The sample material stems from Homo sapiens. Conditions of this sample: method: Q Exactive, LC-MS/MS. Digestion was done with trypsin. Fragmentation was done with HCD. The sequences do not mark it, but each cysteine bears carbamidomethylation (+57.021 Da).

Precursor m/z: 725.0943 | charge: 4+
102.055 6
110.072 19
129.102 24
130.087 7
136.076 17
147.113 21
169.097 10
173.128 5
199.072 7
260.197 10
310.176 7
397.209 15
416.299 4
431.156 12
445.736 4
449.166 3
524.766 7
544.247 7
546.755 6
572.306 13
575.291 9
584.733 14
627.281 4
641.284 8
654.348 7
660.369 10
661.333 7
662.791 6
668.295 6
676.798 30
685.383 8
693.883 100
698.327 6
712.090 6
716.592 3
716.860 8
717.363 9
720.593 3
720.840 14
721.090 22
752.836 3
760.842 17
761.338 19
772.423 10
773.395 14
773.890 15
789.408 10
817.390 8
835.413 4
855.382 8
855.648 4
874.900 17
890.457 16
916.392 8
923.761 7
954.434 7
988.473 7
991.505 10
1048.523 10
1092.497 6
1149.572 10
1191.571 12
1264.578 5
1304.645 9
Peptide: KDN(deam)GEFSHHDLAPALDTGTTEEDRLK
P(correct): 99%
PTMs: deamidation on N3
Formula: C122H189N35O47
Calculated monoisotopic mass: 2896.3475 Da
Precursor error: +0.2 ppm
Bonds covered: 16 of 25
Taxon: Homo sapiens
Observed mass: 2896.348 Da
Fragment assignments: 102.055 is imm. E | 110.072 is imm. H | 129.102 is y1-H2O | 130.087 is y1-NH3 | 147.113 is y1 | 169.097 is int AP | 260.197 is y2 | 397.209 is int DLAP | 416.299 is y3 | 445.736 is y7++ | 449.166 is int N(deam)GEF | 524.766 is y9++ | 575.291 is y10++ | 584.733 is b10++ | 641.284 is b11++ | 660.369 is y5 | 661.333 is y18+++ | 668.295 is b12-NH3++ | 676.798 is b12++ | 720.593 is p-H2O++++ | 720.840 is p-NH3++++ | 721.090 is p-NH3++++ isotope | 760.842 is b14++ | 761.338 is b14++ isotope | 773.395 is y14++ | 773.890 is y14++ isotope | 789.408 is y6 | 817.390 is b15++ | 874.900 is b16++ | 890.457 is y7 | 916.392 is b8 | 923.761 is y25+++ | 991.505 is y8 | 1048.523 is y9 | 1149.572 is y10